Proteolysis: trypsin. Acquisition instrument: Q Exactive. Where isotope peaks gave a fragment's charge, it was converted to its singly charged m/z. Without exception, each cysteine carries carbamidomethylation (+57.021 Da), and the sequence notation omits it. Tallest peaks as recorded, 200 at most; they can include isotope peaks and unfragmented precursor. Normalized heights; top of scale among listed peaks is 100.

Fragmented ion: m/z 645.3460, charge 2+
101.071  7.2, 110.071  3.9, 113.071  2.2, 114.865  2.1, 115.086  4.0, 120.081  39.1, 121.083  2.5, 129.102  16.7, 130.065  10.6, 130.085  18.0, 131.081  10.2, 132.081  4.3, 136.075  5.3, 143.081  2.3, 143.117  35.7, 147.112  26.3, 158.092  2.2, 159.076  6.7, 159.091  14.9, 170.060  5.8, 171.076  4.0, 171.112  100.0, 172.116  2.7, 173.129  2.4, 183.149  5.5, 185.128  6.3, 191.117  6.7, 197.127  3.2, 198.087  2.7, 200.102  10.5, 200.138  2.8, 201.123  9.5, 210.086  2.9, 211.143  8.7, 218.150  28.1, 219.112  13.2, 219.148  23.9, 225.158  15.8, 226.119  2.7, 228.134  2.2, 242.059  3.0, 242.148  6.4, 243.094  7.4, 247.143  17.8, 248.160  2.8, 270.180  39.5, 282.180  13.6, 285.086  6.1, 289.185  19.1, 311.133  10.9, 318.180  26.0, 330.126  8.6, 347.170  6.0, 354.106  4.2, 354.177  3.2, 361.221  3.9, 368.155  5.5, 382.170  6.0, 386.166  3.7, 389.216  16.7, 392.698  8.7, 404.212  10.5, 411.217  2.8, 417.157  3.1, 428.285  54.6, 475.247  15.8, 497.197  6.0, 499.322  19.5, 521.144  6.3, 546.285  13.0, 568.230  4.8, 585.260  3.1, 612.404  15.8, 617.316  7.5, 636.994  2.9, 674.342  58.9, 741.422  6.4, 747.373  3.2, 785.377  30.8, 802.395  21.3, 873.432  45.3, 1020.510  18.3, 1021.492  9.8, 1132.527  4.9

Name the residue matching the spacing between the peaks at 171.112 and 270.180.
Here the gap is 99.068, a match for valine (V) with its residue mass of 99.068.

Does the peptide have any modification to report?
No, nothing to report.

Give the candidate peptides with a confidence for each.
* VAVFAQGAAADAAK [99%]

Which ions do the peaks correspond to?
Imm-Q	101.071
int AA-CO	115.086
Imm-F	120.081
Imm-F isotope	121.083
y(1)-H2O+	129.102
y(1)-NH3+	130.085
int AA	143.081
a(2)+	143.117
y(1)+	147.112
b(2)+	171.112
b(2)+ isotope	172.116
int FA-CO	191.117
int AQ	200.102
y(2)-H2O+	200.138
y(2)-NH3+	201.123
y(2)+	218.150
int FA	219.112
int VF-CO	219.148
int VF	247.143
b(3)+	270.180
y(3)+	289.185
int AVF	318.180
int FAQ	347.170
int AVFA	389.216
y(9)-H2O++	392.698
y(4)+	404.212
y(5)+	475.247
y(6)+	546.285
y(7)+	617.316
y(8)+	674.342
y(9)-NH3+	785.377
y(9)+	802.395
y(10)+	873.432
y(11)+	1020.510

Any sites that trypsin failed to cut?
Missed cleavages: none.

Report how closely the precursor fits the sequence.
m/z calculated: 645.3461. Resulting error: -0.1 ppm.

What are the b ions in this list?
b2 and b3.

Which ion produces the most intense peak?
m/z 171.112 is b(2)+: the first 2 residues (VA), charge 1+.